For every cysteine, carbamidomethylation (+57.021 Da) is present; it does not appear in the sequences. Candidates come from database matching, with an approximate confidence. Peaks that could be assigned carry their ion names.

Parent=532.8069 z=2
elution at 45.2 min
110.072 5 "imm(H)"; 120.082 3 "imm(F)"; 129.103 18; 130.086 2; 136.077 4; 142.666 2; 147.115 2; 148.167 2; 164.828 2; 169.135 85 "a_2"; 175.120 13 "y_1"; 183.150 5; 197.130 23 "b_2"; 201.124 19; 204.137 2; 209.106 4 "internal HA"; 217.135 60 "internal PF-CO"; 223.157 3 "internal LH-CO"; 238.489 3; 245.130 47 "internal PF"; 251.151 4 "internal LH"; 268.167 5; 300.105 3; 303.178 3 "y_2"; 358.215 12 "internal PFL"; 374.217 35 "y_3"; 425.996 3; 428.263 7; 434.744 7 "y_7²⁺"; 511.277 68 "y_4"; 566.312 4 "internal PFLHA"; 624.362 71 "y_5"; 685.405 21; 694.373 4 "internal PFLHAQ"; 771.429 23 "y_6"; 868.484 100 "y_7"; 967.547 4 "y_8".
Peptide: PVPFLHAQR
Confidence: 99%
Calculated mass: 1063.5927 Da
Precursor error: +6.1 ppm
Bonds covered: 8 of 8
Protein: GPI-anchor transamidase component PIGT (PIGT, Q969N2)
Stretches of unproven order: none

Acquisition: This sample is of Homo sapiens origin. Fragmentation was done with HCD.